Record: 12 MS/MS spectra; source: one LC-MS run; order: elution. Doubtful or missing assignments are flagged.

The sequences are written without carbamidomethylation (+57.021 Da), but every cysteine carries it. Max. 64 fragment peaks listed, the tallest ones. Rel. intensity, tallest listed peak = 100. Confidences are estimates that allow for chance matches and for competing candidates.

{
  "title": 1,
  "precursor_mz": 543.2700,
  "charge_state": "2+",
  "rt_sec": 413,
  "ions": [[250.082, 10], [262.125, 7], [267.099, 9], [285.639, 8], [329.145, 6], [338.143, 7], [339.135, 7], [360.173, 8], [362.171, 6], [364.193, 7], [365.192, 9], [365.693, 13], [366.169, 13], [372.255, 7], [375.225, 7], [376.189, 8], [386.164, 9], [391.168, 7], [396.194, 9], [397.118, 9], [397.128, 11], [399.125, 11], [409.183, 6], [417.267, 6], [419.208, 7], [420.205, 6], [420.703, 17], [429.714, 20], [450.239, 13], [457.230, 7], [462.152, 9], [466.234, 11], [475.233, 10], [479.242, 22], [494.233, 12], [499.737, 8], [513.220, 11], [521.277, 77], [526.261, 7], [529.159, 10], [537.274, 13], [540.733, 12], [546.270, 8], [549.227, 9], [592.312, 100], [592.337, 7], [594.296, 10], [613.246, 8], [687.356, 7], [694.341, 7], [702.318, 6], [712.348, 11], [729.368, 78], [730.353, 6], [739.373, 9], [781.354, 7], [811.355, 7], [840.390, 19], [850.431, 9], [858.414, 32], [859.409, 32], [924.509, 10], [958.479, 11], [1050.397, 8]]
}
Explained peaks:
- 450.239: y4
- 521.277: y5 +A
- 592.312: y6 +A
- 729.368: y7 +H
- 365.192: y7(2+)
- 858.414: y8 +E
- 429.714: y8(2+)
- 479.242: y9(2+) +V
- 494.233: b5
- 712.348: y7-NH3
- 840.390: y8-H2O
- 420.703: y8-H2O(2+)
- 466.234: a5
- 338.143: internal EHA
Best candidate: GAVEHAAAFGR
How sure: very high, 99%
Other candidates: none close
Error: -14.7 ppm | Stretches of unproven order: G1-A2, A8-R11

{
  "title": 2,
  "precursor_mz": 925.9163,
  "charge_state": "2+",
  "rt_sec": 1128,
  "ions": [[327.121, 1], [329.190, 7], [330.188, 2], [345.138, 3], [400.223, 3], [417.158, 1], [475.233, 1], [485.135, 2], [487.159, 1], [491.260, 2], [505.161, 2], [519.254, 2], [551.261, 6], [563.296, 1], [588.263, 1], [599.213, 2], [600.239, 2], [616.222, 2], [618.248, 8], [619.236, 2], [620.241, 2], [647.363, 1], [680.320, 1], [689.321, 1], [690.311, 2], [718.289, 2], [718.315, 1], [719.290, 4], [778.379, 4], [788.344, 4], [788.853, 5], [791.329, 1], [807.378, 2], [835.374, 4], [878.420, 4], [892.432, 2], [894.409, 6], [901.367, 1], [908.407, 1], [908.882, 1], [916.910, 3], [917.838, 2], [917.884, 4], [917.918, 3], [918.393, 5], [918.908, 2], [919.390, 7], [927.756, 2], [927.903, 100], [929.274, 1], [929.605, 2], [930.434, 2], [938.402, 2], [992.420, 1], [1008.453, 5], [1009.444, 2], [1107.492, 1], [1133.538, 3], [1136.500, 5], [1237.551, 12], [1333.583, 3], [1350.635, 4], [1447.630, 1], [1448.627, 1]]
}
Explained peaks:
- 647.363: y6
- 1133.538: y10
- 619.236: b6
- 718.315: b7 +V
- 690.311: a7
- 916.910: precursor-H2O(2+)
Best candidate: MTGEEAVNQDEASQTLK
How sure: low, 60%
Other candidates: something else (low, 40%)

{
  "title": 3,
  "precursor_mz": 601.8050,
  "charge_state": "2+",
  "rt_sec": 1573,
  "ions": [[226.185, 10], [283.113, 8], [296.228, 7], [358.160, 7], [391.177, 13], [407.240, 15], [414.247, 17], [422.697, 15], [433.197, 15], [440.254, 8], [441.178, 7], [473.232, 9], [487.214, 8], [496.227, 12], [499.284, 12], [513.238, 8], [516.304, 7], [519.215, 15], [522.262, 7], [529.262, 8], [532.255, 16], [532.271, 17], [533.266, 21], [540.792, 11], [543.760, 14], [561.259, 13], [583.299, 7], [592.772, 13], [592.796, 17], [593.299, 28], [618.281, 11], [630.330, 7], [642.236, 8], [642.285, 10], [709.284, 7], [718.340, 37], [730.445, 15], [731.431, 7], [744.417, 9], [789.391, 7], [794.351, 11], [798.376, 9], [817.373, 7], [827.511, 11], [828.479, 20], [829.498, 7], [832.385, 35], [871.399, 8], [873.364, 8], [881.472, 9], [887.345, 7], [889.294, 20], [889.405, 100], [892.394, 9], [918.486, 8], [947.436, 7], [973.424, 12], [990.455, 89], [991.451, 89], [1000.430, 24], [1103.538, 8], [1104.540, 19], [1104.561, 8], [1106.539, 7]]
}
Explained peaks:
- 433.197: y3 +EER
- 532.271: y4 +V
- 718.340: y5 +W
- 832.385: y6 +N
- 889.405: y7 +G
- 990.455: y8 +T
- 1103.538: y9 +L
- 871.399: y7-H2O
- 973.424: y8-NH3
- 487.214: y8-NH3(2+)
- 543.760: y9-NH3(2+)
- 592.796: precursor-H2O(2+)
- 593.299: precursor-NH3(2+)
- 991.451: y8 13C
Best candidate: VLTGNWVEER
How sure: very high, 99%
Other candidates: none close
Error: -11.4 ppm | Stretches of unproven order: E8-R10

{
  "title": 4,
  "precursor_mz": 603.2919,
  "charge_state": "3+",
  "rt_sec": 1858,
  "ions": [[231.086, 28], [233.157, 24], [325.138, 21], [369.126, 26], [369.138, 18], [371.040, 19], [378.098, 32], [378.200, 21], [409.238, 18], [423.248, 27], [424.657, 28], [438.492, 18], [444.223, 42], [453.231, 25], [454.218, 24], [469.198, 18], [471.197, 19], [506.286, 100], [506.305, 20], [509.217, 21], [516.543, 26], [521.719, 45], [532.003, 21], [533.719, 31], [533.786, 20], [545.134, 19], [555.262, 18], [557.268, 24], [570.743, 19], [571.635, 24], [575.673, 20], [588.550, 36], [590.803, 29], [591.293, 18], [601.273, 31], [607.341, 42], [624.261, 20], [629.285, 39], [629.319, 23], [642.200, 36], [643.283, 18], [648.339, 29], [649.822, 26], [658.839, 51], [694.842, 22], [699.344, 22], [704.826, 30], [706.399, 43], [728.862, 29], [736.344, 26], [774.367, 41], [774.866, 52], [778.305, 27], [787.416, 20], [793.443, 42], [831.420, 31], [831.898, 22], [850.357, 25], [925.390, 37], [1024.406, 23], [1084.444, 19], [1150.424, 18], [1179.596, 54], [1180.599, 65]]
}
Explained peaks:
- 409.238: y3 +VYK
- 506.305: y4 +P
- 607.341: y5 +T
- 706.399: y6 +V
- 793.443: y7 +S
- 1179.596: y11
- 658.839: y12(2+) +H
- 774.367: y14(2+) +CA
- 629.285: b5
- 601.273: b11(2+)
- 649.822: y12-H2O(2+)
- 1084.444: b10-H2O
- 774.866: y14(2+) 13C
- 1180.599: y11 13C
Best candidate: FICAHPASMSVTPVYK
How sure: high, 90%
Other candidates: none close
Error: -14.3 ppm | Stretches of unproven order: F1-I2, C3-A4, P6-M9, V14-K16

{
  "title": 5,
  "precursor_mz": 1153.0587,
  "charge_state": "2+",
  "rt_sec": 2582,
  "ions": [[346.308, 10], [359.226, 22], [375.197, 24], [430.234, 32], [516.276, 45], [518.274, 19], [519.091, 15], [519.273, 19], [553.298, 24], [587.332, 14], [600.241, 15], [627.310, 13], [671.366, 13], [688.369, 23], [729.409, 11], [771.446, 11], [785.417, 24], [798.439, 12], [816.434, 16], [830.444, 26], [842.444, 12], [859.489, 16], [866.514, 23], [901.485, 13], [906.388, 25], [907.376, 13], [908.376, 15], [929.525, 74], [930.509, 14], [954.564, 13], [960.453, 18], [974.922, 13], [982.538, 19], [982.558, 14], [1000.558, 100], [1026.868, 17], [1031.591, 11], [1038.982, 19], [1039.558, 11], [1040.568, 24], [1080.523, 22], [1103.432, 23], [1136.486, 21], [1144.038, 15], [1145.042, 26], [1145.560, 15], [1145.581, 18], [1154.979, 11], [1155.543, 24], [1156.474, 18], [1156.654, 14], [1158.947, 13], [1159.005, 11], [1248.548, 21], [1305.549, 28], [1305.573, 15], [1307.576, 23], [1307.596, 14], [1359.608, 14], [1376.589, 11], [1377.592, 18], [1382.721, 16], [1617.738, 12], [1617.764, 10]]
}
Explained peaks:
- 516.276: y6
- 906.388: y9 +TCE
- 1248.548: y13
- 1305.573: y14 +G
- 1376.589: y15 +A
- 1617.764: y17 +QL
- 587.332: b6
- 688.369: b7 +T
- 816.434: b8 +Q
- 929.525: b9 +L
- 1000.558: b10 +A
- 627.310: y7-H2O
- 1359.608: y15-NH3
- 798.439: b8-H2O
- 982.558: b10-H2O
- 1039.558: b11-H2O
- 1040.568: b11-NH3
- 1382.721: b15-NH3
- 1144.038: precursor-H2O(2+)
- 1377.592: y15 13C
Best candidate: VSSLSLTQLAGPSSATCEPGAGSK
How sure: high, 90%
Other candidates: none close
Error: -10.4 ppm | Stretches of unproven order: V1-L6, P12-A15, T16-E18, P19-K24

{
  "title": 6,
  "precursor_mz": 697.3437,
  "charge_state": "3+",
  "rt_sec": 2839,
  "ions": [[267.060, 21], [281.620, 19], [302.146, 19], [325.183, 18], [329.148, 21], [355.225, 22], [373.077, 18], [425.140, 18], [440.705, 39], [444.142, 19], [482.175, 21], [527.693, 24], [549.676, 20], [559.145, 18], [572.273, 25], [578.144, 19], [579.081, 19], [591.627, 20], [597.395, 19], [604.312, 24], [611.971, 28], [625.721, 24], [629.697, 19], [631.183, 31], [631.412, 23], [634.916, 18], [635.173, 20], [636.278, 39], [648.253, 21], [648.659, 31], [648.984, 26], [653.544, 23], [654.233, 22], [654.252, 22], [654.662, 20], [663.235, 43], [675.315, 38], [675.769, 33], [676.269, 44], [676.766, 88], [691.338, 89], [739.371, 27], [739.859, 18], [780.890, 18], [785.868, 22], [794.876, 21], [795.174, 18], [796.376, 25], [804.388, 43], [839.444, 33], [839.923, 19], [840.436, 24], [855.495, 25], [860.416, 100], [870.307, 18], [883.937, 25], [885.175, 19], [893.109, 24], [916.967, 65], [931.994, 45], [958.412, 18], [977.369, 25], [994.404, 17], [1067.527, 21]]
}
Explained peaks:
- 636.278: y5
- 994.404: y8 +DDK
- 675.315: y11(2+) +LIE
- 739.371: y12(2+) +K
- 860.416: y14(2+) +IE
- 916.967: y15(2+) +L
- 794.876: y13-H2O(2+)
- 883.937: b15-NH3(2+)
- 691.338: precursor-H2O(3+)
Best candidate: EQLIEKLIEDDKNSQCK
How sure: high, 90%
Other candidates: none close
Error: -12.8 ppm | Stretches of unproven order: E1-Q2, I4-E5, L7-E9, D10-K12, N13-K17

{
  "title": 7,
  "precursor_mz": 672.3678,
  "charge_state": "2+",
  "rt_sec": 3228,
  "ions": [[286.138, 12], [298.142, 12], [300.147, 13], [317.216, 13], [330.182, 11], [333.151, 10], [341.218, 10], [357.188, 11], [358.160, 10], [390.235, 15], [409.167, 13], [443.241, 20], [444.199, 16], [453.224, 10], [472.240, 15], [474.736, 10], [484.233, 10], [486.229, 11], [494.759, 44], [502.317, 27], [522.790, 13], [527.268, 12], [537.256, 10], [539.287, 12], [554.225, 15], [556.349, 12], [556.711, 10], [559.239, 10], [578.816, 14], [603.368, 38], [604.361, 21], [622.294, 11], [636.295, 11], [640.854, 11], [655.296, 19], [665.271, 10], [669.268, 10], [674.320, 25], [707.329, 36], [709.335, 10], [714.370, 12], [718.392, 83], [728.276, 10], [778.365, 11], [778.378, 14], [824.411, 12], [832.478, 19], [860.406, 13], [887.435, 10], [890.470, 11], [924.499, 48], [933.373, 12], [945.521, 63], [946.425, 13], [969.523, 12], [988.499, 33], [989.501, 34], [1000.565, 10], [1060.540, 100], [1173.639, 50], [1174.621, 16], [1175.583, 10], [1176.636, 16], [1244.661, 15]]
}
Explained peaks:
- 502.317: y4
- 603.368: y5 +T
- 718.392: y6 +D
- 945.521: y8 +NL
- 1060.540: y9 +D
- 1173.639: y10 +I
- 1244.661: y11 +A
- 578.816: y10-NH3(2+)
- 824.411: b8-H2O
Best candidate: VAIDNLDTILEK
How sure: very high, 99%
Other candidates: none close
Error: -9.9 ppm | Stretches of unproven order: N5-L6, I9-K12

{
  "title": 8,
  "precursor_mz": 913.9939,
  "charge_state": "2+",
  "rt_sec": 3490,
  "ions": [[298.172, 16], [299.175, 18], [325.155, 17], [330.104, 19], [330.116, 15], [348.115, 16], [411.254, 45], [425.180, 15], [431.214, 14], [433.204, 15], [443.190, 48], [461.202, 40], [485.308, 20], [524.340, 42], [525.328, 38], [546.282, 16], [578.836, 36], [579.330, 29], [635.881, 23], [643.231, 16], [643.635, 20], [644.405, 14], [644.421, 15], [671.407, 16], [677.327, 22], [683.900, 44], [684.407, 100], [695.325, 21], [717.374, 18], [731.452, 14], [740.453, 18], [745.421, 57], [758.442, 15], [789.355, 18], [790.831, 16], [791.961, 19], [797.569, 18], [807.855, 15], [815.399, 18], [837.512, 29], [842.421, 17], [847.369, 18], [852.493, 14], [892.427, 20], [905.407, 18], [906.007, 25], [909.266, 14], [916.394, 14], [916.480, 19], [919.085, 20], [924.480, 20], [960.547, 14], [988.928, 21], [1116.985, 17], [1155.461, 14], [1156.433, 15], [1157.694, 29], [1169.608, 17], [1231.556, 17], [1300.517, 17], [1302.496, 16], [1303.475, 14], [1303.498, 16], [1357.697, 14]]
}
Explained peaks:
- 745.421: y7
- 960.547: y9 +SK
- 578.836: y11(2+) +PV
- 683.900: y13(2+) +PI
- 740.453: y14(2+) +I
- 348.115: b3 +DMT
- 461.202: b4 +I
- 731.452: y14-H2O(2+)
- 330.116: b3-H2O
- 443.190: b4-H2O
Best candidate: DMTIPIPVSKPPVFTGK
How sure: high, 90%
Other candidates: none close
Error: -15.3 ppm | Stretches of unproven order: D1-T3, P5-I6, P7-V8, S9-K10, P11-K17

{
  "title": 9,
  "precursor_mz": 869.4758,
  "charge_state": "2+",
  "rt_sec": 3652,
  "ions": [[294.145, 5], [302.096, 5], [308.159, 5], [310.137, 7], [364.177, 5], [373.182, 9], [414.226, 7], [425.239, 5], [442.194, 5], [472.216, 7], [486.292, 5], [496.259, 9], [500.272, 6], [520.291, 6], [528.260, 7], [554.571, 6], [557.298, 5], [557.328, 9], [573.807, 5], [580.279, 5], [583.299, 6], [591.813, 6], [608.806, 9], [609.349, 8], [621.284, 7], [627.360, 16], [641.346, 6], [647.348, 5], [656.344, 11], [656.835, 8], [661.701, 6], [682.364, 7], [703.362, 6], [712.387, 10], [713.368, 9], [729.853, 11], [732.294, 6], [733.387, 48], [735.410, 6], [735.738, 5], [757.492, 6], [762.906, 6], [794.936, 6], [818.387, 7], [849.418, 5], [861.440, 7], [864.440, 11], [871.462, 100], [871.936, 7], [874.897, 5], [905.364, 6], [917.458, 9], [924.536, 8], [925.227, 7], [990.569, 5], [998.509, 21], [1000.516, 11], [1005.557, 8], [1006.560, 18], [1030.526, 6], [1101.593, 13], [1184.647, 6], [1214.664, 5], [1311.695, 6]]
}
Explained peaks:
- 733.387: y6
- 998.509: y8 +QH
- 591.813: y10(2+) +AL
- 656.344: y11(2+) +E
- 627.360: b6
- 1005.557: b9 +LQH
- 583.299: y10-NH3(2+)
- 609.349: b6-H2O
- 373.182: internal PFQ
Best candidate: ITVLEALQHPFQVSR
How sure: high, 90%
Other candidates: none close
Error: -11.7 ppm | Stretches of unproven order: I1-L4, Q8-H9, P10-R15

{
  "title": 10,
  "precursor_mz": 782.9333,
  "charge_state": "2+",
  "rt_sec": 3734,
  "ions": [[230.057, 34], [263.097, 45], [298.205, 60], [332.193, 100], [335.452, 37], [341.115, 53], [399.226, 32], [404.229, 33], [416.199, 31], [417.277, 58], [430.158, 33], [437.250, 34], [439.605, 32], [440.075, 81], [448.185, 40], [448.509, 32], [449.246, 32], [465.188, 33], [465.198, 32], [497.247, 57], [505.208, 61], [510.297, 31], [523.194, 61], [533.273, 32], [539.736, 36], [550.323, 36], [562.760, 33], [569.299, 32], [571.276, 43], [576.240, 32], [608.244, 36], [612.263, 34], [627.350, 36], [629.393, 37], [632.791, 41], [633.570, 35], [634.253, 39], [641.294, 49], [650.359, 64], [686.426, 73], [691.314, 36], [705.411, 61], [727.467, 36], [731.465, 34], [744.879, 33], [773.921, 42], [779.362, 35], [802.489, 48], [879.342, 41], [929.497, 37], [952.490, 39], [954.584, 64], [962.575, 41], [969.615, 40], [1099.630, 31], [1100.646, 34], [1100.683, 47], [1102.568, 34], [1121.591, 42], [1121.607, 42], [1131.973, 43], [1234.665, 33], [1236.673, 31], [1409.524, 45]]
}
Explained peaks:
- 731.465: y7
- 802.489: y8 +A
- 332.193: b3 +FLA
- 929.497: b9-H2O
Best candidate: FLALACSALGVTITK
How sure: low, 60%
Other candidates: something else (low, 40%)

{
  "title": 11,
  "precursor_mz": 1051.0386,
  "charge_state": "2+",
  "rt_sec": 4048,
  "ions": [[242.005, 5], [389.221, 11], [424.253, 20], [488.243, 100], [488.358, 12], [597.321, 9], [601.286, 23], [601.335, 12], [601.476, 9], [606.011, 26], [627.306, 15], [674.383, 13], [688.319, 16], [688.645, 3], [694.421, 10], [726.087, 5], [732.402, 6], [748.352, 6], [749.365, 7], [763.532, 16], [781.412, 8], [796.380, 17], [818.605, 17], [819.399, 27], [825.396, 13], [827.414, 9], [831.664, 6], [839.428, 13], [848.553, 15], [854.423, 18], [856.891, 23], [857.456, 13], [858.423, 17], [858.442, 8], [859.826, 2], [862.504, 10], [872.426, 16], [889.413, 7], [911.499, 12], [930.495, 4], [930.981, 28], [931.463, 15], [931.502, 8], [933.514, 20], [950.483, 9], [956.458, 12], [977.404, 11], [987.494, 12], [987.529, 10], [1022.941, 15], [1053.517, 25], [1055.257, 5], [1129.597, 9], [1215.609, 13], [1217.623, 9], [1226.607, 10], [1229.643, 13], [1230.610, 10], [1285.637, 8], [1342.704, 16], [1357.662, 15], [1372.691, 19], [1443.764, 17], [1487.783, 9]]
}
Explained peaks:
- 601.335: y5
- 987.529: y9
- 1229.643: y11 +LE
- 1342.704: y12 +I
- 1443.764: y13 +T
- 930.495: y17(2+)
- 389.221: b4
- 1215.609: b12
- 424.253: y4-CH4SO
Best candidate: AGIFPGDTILETGEVIPPM(+15.99)K
How sure: high, 90%
Other candidates: none close
Error: -8.9 ppm | Stretches of unproven order: A1-I3, P5-D7, L10-E11, G13-V15, I16-K20

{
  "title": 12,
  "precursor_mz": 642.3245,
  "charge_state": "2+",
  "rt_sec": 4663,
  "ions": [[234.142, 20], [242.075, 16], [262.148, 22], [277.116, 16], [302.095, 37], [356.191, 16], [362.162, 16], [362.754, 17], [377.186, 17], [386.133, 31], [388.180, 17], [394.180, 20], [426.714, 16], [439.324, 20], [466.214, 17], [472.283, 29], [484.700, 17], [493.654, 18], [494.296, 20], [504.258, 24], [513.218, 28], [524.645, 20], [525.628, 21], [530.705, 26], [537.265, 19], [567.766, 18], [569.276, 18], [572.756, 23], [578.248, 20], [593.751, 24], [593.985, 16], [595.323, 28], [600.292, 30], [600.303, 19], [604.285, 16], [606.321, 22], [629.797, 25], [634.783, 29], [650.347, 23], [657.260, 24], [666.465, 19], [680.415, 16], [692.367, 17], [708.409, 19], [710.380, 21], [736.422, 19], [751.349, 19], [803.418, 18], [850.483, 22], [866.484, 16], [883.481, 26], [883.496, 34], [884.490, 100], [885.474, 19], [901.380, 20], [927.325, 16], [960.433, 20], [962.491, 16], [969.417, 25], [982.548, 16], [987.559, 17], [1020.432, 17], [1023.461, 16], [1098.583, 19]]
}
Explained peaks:
- 234.142: y2 +SK
- 494.296: y4 +FL
- 736.422: y6 +EL
- 883.496: y7 +F
- 982.548: y8 +V
- 302.095: b3 +DAD
Best candidate: DADVFELFLSK
How sure: high, 90%
Other candidates: none close
Error: -7.8 ppm | Stretches of unproven order: D1-D3, E6-L7, F8-L9, S10-K11

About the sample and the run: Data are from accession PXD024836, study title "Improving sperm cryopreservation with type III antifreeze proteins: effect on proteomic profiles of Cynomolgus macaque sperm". Conditions of this sample: organism: Macaca fascicularis; material: sperm. Peptides were produced with trypsin as the protease. Tandem mass spectra were obtained on timsTOF Pro.